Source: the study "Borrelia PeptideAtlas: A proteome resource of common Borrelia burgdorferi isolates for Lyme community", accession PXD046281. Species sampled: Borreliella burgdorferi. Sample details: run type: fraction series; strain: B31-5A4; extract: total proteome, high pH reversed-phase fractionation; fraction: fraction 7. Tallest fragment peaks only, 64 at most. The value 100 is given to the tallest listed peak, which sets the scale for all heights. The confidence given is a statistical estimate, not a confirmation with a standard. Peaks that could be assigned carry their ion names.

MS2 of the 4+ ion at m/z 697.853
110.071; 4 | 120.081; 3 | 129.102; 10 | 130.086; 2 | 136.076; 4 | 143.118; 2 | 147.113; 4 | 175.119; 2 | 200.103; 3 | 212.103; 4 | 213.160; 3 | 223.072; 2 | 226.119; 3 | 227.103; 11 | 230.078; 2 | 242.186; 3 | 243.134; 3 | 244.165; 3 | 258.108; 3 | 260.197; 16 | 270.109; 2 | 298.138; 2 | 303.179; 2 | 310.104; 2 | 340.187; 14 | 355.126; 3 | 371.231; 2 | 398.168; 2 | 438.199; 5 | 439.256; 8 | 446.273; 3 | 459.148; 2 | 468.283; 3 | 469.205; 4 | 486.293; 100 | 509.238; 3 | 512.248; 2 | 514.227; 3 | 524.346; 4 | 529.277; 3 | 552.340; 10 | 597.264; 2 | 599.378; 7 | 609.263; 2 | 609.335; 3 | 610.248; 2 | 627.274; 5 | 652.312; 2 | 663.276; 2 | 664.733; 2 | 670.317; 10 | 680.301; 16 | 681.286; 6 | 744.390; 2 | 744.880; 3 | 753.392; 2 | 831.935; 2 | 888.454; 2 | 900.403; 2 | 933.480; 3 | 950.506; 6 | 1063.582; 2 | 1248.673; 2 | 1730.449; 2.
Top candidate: unidentified
Precursor neutral mass: 2787.383 Da